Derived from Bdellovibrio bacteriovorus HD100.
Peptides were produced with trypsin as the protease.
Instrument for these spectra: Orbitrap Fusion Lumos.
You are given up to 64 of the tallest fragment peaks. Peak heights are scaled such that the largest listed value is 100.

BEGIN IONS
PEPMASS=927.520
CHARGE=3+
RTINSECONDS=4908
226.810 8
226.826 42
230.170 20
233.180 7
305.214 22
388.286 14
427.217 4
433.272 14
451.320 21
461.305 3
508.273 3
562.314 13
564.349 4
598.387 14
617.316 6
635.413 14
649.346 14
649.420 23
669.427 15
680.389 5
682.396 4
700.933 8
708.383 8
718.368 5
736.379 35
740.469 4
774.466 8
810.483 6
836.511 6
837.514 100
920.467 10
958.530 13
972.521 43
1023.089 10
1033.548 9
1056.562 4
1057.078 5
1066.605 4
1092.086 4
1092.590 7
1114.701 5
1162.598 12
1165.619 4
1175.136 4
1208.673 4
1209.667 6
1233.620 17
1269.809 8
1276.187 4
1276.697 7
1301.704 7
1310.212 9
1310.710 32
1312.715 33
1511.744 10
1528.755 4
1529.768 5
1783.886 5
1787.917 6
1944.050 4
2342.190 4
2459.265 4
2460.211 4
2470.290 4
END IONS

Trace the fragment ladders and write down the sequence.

For precursor m/z 927.520 and charge 3+: neutral mass 2779.538 Da.

The y series is read from the C-terminus and starts from water plus a proton (19.018):
y1 451.320: +432.302 = K(+304.21)
y2 598.387: +147.067 = F
y3 669.427: +71.040 = A
y4 740.469: +71.042 = A
y5 837.514: +97.045 = P
y6 1269.809: +432.295 = K(+304.21)
Last y ion to MH+: 1510.74 = a gap, not read here

With a proton (1.007) as the starting point, the b ladder from the N-terminus reads:
b1 433.272: +432.265 = Q with the terminal +304.21
b2 562.314: +129.042 = E
b3 649.346: +87.032 = S
b4 736.379: +87.033 = S
b6 920.467: +184.088 = a mass that would fit P + S
b7 1033.548: +113.081 = L/I
b8 1162.598: +129.050 = E
b9 1233.620: +71.022 = A
b11 1511.744: +278.124 = a mass that would fit F + M
b12 1944.050: +432.306 = K(+304.21)

Putting the steps together: [TMTpro]-QESS<gap 184.088>LEA<gap 278.124>K[TMTpro]PAAFK[TMTpro]. This is not a full sequence. Mass does not tell L from I, so L stands for either.

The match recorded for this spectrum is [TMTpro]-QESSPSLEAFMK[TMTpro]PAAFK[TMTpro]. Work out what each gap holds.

The gap of 184.088 is PS, calculated 184.085.
The gap of 278.124 is FM, calculated 278.109.
The whole peptide comes to 2779.540 Da, against 2779.538 measured.

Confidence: 0.99
Fragment ions: y5 at 837.51 | b12^2+ at 972.52 | b4 at 736.38 | cleaved tag at 305.21 | y1 at 451.32 | b9 at 1233.62 | y3 at 669.43 | y6^2+ at 635.41 | b1 at 433.27 | b3 at 649.35 | y2 at 598.39 | b2 at 562.31 | b8 at 1162.60 | y13^2+ at 1023.09 | b6 at 920.47 | b11 at 1511.74 | b7 at 1033.55 | y7^2+ at 700.93 | y6 at 1269.81 | a4 at 708.38 | y8^2+ at 774.47 | b15^2+ 13C at 1092.59 | b4-18 at 718.37 | b14^2+ at 1056.56 | b16^2+ at 1165.62 | y4 at 740.47 | y14^2+ at 1066.61 | b15^2+ at 1092.09 | internal PSLE at 427.22 | b12 at 1944.05 | internal MK[TMTpro] at 564.35